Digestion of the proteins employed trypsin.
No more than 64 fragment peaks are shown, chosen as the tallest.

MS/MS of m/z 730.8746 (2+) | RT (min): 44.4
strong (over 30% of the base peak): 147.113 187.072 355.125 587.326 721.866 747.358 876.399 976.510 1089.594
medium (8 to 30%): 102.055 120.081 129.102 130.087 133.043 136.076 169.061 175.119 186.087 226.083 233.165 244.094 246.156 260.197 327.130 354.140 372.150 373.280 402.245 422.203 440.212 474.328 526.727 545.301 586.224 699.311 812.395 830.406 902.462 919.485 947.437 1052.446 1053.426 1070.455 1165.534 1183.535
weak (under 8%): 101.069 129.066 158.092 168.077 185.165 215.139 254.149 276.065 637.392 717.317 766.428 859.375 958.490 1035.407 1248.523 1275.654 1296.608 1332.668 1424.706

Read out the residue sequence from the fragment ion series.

For precursor m/z 730.8746 and charge 2+: neutral mass 1459.735 Da.

y ladder as read from the C-terminus, with water plus a proton (19.018) as the base:
y1 147.113: +128.095 = K
y2 260.197: +113.084 = L/I
y3 373.280: +113.083 = L/I
y4 474.328: +101.048 = T
y5 637.392: +163.064 = Y
y6 766.428: +129.036 = E
y7 919.485: +153.057 = H(+15.99)
y8 976.510: +57.025 = G
y9 1089.594: +113.084 = L/I
y ion 1275.654: +186.060 = a mass that would fit W, or A + D, or E + G
y ion 1332.668: +57.014 = G
Gap between the last y ion and the whole peptide (MH+): 128.07 = Q

Stepping through the b ions from the N-terminus, beginning from a proton (1.007):
b2 186.087: +185.080 = a mass that would fit A + N, or G + Q
b ion 372.150: +186.063 = a mass that would fit W, or A + D, or E + G

These steps get as far as QG[186.063 Da]LGH[Oxidation]EYTLLK, leaving the gaps open. Mass does not tell L from I, so L stands for either.

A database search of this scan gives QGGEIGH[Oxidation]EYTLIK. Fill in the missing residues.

186.063 Da is GE, whose residues add up to 186.064.
Its calculated mass is 1459.731 Da, and the precursor gives 1459.735.

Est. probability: 0.90
Peak labels:
  976.510 y8
  187.072 internal GE
  355.125 b4-NH3
  147.113 y1
  721.866 prec-H2O++
  1089.594 y9
  102.055 immonium E
  129.102 y1-H2O
  260.197 y2
  1183.535 b11-H2O
  130.087 y1-NH3
  354.140 b4-H2O
  545.301 y9++
  136.076 immonium Y
  902.462 y7-NH3
  373.280 y3
  244.094 internal GGE
  474.328 y4
  919.485 y7
  186.087 b2
  1070.455 b10-H2O
  372.150 b4
  169.061 b2-NH3
  226.083 b3-NH3
  1275.654 y11
  1296.608 b12-H2O
  958.490 y8-H2O
  766.428 y6
  158.092 a2
  1332.668 y12
  637.392 y5
  168.077 b2-H2O
  101.069 a1
  215.139 internal TL